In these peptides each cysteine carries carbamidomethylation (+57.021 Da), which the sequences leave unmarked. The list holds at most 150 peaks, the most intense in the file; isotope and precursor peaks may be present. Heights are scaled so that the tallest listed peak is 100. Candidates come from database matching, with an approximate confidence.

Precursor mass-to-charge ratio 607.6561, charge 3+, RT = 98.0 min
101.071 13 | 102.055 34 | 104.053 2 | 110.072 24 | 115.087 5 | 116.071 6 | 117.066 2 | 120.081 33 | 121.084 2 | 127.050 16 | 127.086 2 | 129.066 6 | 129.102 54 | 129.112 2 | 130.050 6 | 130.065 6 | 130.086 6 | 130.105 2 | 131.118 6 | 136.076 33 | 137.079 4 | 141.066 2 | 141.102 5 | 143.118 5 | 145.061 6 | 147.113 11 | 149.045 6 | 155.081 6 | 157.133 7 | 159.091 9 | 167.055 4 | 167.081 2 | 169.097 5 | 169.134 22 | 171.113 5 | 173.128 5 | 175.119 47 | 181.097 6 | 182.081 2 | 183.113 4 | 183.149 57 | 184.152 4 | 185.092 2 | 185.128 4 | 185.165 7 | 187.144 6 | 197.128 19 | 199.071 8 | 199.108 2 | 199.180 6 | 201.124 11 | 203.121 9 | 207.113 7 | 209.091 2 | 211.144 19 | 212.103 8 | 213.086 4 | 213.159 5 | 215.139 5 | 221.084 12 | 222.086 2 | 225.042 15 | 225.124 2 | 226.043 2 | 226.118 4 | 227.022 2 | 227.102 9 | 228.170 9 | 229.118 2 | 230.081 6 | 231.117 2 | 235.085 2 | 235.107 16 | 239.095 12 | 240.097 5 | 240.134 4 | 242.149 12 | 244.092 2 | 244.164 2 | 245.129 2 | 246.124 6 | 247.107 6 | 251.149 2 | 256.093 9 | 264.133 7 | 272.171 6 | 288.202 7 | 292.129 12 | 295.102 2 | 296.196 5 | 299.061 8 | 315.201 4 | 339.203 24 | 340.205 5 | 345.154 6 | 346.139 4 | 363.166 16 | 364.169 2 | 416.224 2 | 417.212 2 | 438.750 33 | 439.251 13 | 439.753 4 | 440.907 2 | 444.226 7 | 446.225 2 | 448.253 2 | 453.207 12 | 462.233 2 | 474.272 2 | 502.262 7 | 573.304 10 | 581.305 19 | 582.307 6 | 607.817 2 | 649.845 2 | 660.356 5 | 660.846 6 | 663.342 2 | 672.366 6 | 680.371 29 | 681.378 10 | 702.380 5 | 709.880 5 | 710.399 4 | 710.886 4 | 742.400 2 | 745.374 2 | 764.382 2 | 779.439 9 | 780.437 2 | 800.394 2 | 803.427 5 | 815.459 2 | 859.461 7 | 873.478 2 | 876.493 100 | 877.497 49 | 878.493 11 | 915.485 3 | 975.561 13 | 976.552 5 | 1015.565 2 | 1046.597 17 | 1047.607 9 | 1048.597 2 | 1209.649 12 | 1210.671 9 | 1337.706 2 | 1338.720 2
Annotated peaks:
Q immonium	101.07
E immonium	102.06
a2	117.07
b2-18	127.05
R immonium	129.11
Y immonium	136.08
Y immonium iso1	137.08
b2	145.06
y1	175.12
b3-18	256.09
VPV internal	296.20
PIQ internal	339.20
PIQ internal iso1	340.21
QYA internal	363.17
QYA internal iso1	364.17
y7^2	438.75
y7^2 iso1	439.25
y7^2 iso2	439.75
y3	453.21
QYAV internal	462.23
PIQY internal	502.26
PIQYA internal	573.30
y4	581.31
y4 iso1	582.31
y11-18^2	660.36
y11-17^2	660.85
y5-17	663.34
PIQYAV internal	672.37
y5	680.37
y5 iso1	681.38
PVVKYD internal	702.38
y6	779.44
y6 iso1	780.44
y7-17	859.46
y7	876.49
y7 iso1	877.50
y7 iso2	878.49
y8	975.56
y9	1046.60
y9 iso1	1047.61
Best match: GSEPIQYAVPVVKYDR
Confidence: confident
Modifications: none
Mass error: -0.2 ppm
Matched intensity: 45%
Backbone bonds with an ion: 9 of 15
Protein's organism: Homo sapiens
Observed mass: 1819.946 Da
Order not fixed by the main ion series: G1-S2, E3-Y7, Y14-D15

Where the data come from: The specimen is from Homo sapiens. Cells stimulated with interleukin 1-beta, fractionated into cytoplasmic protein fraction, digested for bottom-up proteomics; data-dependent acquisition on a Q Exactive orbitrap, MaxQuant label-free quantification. Sample details: material: primary fibroblasts; treatment: interleukin 1-beta; extract: cytoplasmic fraction; method: Q Exactive, data-dependent, label-free. Fragmentation = HCD.